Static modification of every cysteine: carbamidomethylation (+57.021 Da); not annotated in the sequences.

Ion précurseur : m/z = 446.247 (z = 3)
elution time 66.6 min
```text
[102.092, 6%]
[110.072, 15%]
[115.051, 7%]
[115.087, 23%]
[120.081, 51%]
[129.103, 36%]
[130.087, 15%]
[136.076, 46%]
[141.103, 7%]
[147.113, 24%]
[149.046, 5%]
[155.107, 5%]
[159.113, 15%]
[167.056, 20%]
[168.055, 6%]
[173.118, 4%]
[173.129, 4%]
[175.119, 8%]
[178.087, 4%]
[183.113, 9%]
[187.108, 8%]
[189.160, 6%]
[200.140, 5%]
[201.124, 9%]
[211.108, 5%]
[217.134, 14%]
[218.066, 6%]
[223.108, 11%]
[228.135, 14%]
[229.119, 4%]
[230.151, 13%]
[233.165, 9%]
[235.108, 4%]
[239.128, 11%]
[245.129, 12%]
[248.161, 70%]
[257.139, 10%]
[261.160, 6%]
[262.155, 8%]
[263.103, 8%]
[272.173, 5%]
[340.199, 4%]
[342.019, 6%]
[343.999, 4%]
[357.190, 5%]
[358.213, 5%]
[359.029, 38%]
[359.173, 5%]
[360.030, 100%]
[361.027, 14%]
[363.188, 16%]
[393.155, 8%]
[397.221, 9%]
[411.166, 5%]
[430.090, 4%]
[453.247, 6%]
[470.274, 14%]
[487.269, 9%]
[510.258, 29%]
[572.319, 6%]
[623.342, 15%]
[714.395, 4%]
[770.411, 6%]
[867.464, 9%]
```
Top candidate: LNK[+114.0429]PFLFDTK (0.99)
Explained intensity: 40%
Backbone bonds with an ion: 8 of 9
Species: Homo sapiens
Observed mass: 1335.719 Da
Residues whose order the peaks leave open: L1-N2
Fragment annotation:
y_1: 147.113
y_2: 248.161
y_3: 363.188
y_4: 510.258
y_5: 623.342
y_6: 770.411
y_7: 867.464
b_2: 228.135
b_3: 470.274
b_5: 714.395
y_1-H2O: 129.103
y_1-NH3: 130.087
y_2-H2O: 230.151
b_2-NH3: 211.108
b_3-NH3: 453.247
a_2: 200.140
int(PFL): 358.213
int(K[+114.0429]PF): 487.269
Imm-F: 120.081

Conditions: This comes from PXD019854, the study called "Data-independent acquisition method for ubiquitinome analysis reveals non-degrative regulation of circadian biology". The sample material stems from Homo sapiens. Conditions of this sample: strain: U2OS; material: cells; treatment: MG132 (proteasome inhibitor); dose: 10 µM; time: 4 h; medium: DMEM with 10% fetal bovine serum; extract: diGly (K-ε-GG) antibody enrichment; fraction: pool P1. The proteins had been digested by trypsin. MS2 spectra: HCD, acquired on Q Exactive.